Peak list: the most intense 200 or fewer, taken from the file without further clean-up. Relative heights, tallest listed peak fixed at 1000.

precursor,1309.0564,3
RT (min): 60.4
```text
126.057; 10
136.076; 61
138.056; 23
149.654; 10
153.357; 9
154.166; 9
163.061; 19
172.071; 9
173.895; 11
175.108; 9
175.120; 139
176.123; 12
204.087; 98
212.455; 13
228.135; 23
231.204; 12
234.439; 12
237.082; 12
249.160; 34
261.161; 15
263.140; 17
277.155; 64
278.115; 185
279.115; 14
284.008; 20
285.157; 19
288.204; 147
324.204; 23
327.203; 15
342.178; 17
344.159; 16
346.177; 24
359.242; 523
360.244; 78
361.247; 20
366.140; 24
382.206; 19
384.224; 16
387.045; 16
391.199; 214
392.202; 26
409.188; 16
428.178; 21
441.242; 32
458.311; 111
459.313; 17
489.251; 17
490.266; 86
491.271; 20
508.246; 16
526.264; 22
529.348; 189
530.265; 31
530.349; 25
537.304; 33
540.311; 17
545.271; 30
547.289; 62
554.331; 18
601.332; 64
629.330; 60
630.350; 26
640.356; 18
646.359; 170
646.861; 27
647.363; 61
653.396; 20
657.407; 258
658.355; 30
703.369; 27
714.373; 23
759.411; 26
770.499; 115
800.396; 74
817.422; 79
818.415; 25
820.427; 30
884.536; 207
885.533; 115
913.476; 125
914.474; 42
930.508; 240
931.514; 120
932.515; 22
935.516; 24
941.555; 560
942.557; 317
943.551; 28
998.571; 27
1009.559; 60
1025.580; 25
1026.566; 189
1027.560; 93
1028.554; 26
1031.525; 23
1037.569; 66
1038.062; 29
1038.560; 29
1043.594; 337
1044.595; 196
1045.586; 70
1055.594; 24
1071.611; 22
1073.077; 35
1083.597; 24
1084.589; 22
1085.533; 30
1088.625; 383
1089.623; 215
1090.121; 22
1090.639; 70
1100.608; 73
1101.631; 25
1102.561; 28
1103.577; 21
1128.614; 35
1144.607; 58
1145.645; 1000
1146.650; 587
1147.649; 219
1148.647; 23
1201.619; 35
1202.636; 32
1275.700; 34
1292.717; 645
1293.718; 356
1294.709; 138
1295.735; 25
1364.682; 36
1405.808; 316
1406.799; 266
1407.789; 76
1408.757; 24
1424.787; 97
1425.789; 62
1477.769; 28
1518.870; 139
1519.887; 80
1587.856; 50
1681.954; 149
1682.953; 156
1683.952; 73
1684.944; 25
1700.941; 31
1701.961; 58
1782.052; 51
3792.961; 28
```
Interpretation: YNIVGVGNLIGPQVYITTNGAVYILFGFGNIQAVALR
How sure: secure, 99%
PTMs: none
Chemical formula: C184H286N46O49
Explained intensity: 80%
Bond coverage: 27 of 36
Source protein: Protein FAM234B (FAM234B, A2RU67)
Location: 306-342
Organism: Homo sapiens
Measured neutral mass: 3924.147 Da
Order not fixed by the main ion series: Y1-N2, G7-N8, P12-V14, T17-V22
Peak assignments: immonium Y 136.076 | GN internal 172.071 | y1 175.120 | y1 isotope 176.123 | NI internal 228.135 | YI-CO internal 249.160 | LF internal 261.161 | VY internal 263.140 | YI internal 277.155 | b2 278.115 | b2 isotope 279.115 | GNL internal 285.157 | y2 288.204 | NIV internal 327.203 | NGAV internal 342.178 | TNGA internal 344.159 | y3 359.242 | y3 isotope 360.244 | y3 2nd isotope 361.247 | NIVG internal 384.224 | b3 391.199 | b3 isotope 392.202 | FGFG internal 409.188 | y4 458.311 | y4 isotope 459.313 | b4 490.266 | b4 isotope 491.271 | y5 529.348 | b5-NH3 530.265 | y5 isotope 530.349 | b5 547.289 | b6-NH3 629.330 | b6 646.359 | b6 isotope 647.363 | y6 657.407 | y7 770.499 | b8-NH3 800.396 | b8 817.422 | y8 884.536 | y8 isotope 885.533 | b9-NH3 913.476 | b9-NH3 isotope 914.474 | b9 930.508 | b9 isotope 931.514 | b9 2nd isotope 932.515 | y9 941.555 | y9 isotope 942.557 | b10-H2O 1025.580 | b10-NH3 1026.566 | b10 1043.594 | b10 isotope 1044.595 | b11-NH3 1083.597 | y10 1088.625 | y10 isotope 1089.623 | b11 1100.608 | y11-NH3 1128.614 | y11 1145.645 | y11 isotope 1146.650 | y11 2nd isotope 1147.649 | y11 3rd isotope 1148.647 | y12-NH3 1275.700 | y12 1292.717 | y12 isotope 1293.718 | y13 1405.808 | b14 1424.787 | b14 isotope 1425.789 | y14 1518.870 | y14 isotope 1519.887 | b15 1587.856 | y15 1681.954 | y15 isotope 1682.953 | y15 2nd isotope 1683.952 | y15 3rd isotope 1684.944 | b16 1700.941

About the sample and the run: Taxon: Homo sapiens. Enzyme used for proteolysis: trypsin. Fragment ions were generated by HCD.